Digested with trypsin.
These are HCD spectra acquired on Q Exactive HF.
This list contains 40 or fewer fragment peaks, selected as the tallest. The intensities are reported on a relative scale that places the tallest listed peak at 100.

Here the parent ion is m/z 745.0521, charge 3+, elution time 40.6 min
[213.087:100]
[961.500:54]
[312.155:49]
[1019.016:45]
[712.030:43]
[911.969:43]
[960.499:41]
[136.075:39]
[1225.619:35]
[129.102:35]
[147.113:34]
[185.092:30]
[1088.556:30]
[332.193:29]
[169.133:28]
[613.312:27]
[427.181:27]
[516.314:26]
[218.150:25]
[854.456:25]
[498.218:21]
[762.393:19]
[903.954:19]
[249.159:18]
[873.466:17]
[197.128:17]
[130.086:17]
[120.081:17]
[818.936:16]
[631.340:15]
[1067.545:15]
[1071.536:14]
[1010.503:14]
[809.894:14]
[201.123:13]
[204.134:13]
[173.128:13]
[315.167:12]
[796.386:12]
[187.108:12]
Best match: VPDVDAINALHQSELDALNAK, 50%; VPDVDAINALHQSELDAINAK, 50%
Assigned peaks (first sequence): y1-18 at 129.102 | y1-17 at 130.086 | y1 at 147.113 | a2 at 169.133 | internal PD-28 at 185.092 | b2 at 197.128 | y2-17 at 201.123 | internal PD at 213.087 | y2 at 218.150 | b3 at 312.155 | y3-17 at 315.167 | y3 at 332.193 | internal PDVD at 427.181 | internal PDVDA at 498.218 | y5 at 516.314 | y11^2 at 613.312 | y6 at 631.340 | y20^3 at 712.030 | y14^2 at 762.393 | y15^2 at 818.936 | y16^2 at 854.456 | y8 at 873.466 | y17^2 at 911.969 | y9 at 960.499 | y18^2 at 961.500 | y19-17^2 at 1010.503 | y19^2 at 1019.016 | y20^2 at 1067.545 | y10-17 at 1071.536 | y10 at 1088.556 | y11 at 1225.619